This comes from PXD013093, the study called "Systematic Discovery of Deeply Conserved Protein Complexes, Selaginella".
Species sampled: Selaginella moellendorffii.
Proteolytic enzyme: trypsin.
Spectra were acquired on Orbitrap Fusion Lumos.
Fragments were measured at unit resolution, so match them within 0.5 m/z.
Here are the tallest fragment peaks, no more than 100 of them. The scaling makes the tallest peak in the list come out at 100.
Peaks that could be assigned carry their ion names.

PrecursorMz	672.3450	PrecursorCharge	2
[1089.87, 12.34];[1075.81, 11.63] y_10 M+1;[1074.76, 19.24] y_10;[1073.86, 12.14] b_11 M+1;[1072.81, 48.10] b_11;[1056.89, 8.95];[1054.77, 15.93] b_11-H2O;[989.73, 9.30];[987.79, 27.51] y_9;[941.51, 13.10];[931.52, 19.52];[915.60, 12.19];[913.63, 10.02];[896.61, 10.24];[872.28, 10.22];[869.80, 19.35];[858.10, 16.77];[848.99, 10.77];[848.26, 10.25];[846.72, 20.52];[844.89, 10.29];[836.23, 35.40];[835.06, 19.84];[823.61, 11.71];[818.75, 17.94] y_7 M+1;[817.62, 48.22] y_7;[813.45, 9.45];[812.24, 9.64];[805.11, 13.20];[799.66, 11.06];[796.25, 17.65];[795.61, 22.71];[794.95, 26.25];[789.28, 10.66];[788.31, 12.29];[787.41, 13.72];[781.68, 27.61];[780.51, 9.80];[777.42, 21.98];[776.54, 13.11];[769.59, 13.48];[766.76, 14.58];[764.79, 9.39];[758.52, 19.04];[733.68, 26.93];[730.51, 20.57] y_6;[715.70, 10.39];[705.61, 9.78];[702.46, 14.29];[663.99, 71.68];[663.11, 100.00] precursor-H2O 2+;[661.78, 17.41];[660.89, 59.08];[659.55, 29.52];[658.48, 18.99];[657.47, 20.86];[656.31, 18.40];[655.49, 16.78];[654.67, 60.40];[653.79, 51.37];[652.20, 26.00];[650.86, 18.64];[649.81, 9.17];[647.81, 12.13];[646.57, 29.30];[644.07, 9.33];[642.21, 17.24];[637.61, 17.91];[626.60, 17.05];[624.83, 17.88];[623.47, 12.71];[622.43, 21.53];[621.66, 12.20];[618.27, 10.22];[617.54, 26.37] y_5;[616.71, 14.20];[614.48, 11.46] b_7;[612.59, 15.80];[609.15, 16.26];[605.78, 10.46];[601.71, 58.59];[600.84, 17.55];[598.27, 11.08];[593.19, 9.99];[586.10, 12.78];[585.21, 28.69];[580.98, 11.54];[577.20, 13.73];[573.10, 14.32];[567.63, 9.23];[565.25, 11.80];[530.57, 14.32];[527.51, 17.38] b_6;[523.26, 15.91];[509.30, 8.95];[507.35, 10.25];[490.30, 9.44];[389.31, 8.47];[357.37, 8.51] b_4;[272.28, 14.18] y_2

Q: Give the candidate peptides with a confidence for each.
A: GVISGLSLDDDPR
How sure: highly likely
Alternative assignments: none found

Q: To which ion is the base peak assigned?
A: The peak at m/z 663.11 belongs to precursor-H2O 2+, i.e. the whole peptide after loss of water.